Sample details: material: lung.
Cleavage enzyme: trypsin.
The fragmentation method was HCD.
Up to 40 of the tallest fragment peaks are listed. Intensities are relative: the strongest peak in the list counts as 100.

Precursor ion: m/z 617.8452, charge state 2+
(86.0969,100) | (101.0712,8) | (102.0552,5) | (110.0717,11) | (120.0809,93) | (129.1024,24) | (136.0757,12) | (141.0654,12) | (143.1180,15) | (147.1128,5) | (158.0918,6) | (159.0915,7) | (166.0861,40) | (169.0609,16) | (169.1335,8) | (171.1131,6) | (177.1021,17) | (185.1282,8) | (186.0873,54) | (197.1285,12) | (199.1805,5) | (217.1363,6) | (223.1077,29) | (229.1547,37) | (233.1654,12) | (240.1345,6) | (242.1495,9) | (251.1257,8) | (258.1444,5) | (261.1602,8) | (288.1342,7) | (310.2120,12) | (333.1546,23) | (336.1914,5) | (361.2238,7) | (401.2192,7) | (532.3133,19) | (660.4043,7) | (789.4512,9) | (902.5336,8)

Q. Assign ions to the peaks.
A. 86.0969 (Imm-L/I), 102.0552 (Imm-E), 120.0809 (Imm-F), 143.1180 (int(LG-CO)), 158.0918 (a2), 166.0861 (y1), 169.0609 (b2-NH3), 169.1335 (int(PV-CO)), 171.1131 (int(LG)), 186.0873 (b2), 197.1285 (int(PV)), 223.1077 (y2), 233.1654 (int(FL-CO)), 240.1345 (int(EK-H2O)), 258.1444 (int(EK)), 261.1602 (int(FL)), 310.2120 (int(PVL)), 333.1546 (b3), 336.1914 (y3), 532.3133 (y5), 660.4043 (y6), 789.4512 (y7), 902.5336 (y8)

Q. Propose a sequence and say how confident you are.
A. {"ANFLEKPVLGF": "high, 99%"}

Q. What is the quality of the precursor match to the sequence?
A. The calculated m/z is 617.8452, so the error is +0.1 ppm.

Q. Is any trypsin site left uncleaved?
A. The peptide contains none.

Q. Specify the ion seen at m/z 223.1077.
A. That's y2 at m/z 223.1077, in other words the last 2 residues (GF), charge 1+.

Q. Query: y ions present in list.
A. y1, y2, y3, y5, y6, y7 and y8.